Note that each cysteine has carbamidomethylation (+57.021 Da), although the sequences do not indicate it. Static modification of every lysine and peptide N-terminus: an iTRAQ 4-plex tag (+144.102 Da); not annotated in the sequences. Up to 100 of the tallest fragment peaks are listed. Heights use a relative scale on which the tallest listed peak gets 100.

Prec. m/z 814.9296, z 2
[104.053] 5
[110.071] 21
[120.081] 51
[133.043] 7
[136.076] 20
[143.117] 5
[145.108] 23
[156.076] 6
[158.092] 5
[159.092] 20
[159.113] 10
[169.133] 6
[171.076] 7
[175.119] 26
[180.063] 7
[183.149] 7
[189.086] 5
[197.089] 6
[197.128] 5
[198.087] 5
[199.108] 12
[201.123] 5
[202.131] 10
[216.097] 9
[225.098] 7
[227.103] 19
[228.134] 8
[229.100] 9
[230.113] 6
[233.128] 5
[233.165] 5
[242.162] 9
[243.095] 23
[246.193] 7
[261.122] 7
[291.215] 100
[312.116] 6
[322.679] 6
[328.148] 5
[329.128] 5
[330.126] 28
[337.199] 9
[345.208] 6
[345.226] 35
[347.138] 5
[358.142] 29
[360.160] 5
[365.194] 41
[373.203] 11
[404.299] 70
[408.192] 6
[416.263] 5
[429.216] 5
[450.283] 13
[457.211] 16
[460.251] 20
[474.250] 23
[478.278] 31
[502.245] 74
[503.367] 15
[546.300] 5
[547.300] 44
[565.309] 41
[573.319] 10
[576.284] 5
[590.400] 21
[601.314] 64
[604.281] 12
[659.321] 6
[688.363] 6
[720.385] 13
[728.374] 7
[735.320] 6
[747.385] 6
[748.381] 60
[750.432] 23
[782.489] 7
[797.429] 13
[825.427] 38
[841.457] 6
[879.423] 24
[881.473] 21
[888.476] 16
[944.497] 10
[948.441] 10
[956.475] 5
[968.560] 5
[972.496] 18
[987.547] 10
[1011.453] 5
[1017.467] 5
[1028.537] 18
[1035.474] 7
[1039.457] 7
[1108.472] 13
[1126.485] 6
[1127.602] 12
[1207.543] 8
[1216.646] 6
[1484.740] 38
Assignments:
ion	m/z
y(1)	291.215
y(2)	404.299
y(3)	503.367
y(4)	590.400
y(5)	750.432
y(6)	881.473
y(7)	1028.537
y(8)	1127.602
b(1)	242.162
b(2)	373.203
b(3)	502.245
b(4)	601.314
b(5)	748.381
b(6)	879.423
b(7)	1039.457
b(8)	1126.485
b(8)-H2O	1108.472
b(9)-H2O	1207.543
a(2)	345.208
a(3)	474.250
a(4)	573.319
a(5)	720.385
a(7)	1011.453
int. CSV-H2O	329.128
int. CSV	347.138
int. MEV	360.160
immonium M	104.053
immonium F	120.081
immonium C(cam)	133.043
tag ion	145.108
Top candidate: PMEVFMCSVLK
Probability correct: 0.99
Chemical formula: C67[13C]6H121N15[15N]2O18S3
Monoisotopic mass: 1627.8380 Da
Intensity explained: 45%
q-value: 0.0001
From protein: Small COPII coat GTPase SAR1A (Sar1a, P36536)
Residues: 172-182
Protein's organism: Mus musculus
Order taken from the database: none

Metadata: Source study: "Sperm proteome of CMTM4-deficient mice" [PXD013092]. The biological material was derived from Mus musculus. Conditions of this sample: material: sperm; itraq mix: Cmtm4 knockout and wild type. For digestion, trypsin was used. The peptides were measured on Q Exactive.